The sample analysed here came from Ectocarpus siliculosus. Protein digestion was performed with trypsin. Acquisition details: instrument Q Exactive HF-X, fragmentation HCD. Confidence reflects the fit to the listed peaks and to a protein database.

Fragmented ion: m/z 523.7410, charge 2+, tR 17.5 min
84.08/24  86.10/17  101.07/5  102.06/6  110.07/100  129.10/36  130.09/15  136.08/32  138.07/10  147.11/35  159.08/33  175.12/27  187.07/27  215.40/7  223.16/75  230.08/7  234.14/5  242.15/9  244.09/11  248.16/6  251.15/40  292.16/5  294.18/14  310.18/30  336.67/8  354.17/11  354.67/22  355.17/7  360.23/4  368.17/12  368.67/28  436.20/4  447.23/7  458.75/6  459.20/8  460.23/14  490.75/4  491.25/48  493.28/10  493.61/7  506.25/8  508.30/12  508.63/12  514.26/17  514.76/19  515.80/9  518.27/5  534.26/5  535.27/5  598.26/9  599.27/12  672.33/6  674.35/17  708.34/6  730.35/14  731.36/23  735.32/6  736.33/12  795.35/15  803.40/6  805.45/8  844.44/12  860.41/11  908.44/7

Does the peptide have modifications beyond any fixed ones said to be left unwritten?
No, there is none to report.

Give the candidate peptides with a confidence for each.
DAGEGEQAAAK
Certainty: 99%

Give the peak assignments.
y1-H2O+ at 129.10 | y1+ at 147.11 | a2+ at 159.08 | b2+ at 187.07 | immonium K-NH3 at 84.08 | y7+ at 674.35 | y1-NH3+ at 130.09 | y9+ at 860.41 | b3+ at 244.09 | immonium E at 102.06 | immonium Q at 101.07 | y4+ at 360.23
Probably co-isolated: HIM(ox)EAHYK, 2+, precursor 522.75. Ions: b2+ at 251.15 | y2+ at 310.18 | y3+ at 447.23 | y4+ at 518.27 | b5+ at 598.26 | b6+ at 735.32